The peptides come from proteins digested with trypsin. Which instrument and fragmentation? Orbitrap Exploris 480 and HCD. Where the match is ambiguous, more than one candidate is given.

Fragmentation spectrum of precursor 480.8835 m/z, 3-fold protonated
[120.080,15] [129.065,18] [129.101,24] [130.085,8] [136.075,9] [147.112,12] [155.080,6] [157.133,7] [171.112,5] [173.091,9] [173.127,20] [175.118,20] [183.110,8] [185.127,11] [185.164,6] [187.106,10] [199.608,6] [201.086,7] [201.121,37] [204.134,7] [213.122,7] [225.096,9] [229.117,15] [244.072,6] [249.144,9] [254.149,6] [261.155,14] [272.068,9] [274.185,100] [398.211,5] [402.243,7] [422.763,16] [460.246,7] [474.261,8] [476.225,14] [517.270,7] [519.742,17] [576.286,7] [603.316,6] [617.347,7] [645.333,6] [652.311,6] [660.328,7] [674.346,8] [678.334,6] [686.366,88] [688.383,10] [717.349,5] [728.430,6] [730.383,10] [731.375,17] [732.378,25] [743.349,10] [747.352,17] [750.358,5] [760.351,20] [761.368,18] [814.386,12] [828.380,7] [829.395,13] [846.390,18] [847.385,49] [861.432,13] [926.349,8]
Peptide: EC[Carbamidomethyl]ISHAMDVHGGK (0.99)
Mods: carbamidomethylation on C2; Molecular formula: C58H93N19O20S2; Calculated monoisotopic mass: 1439.6286 Da; Explained intensity: 19%; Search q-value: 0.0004; Neutral mass: 1439.629 Da; Stretches of unproven order: E1-C2, M7-D8
Ion assignments:
129.101,y1-H2O
519.742,y10²⁺
261.155,y3
476.225,y9²⁺
147.112,y1
814.386,y8
743.349,y7
187.106,y2-NH3
249.144,y5²⁺
272.068,b2-H2O
926.349,b8-H2O
130.085,y1-NH3
576.286,y11²⁺
204.134,y2
199.608,y4²⁺
398.211,y4